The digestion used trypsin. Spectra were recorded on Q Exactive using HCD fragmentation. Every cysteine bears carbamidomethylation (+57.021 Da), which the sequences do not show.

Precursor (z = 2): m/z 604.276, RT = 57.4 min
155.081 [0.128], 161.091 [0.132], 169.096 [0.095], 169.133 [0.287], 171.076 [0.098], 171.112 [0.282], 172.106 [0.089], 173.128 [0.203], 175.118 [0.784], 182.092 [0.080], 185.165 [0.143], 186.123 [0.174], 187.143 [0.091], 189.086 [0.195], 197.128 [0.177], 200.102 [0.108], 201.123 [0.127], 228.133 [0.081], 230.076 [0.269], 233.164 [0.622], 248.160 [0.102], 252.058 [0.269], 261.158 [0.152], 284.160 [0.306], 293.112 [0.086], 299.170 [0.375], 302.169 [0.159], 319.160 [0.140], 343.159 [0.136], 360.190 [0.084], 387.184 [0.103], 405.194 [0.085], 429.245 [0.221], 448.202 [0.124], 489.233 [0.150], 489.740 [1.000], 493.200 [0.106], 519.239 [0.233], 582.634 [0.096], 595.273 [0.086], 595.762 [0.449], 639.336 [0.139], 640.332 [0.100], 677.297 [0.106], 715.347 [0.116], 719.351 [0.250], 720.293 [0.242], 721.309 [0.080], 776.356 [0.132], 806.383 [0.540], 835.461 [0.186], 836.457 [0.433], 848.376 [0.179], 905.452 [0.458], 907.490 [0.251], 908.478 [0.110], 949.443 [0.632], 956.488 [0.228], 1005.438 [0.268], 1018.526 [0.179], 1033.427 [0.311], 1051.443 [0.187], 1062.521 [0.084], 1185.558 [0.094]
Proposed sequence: none found
Precursor neutral mass: 1206.537 Da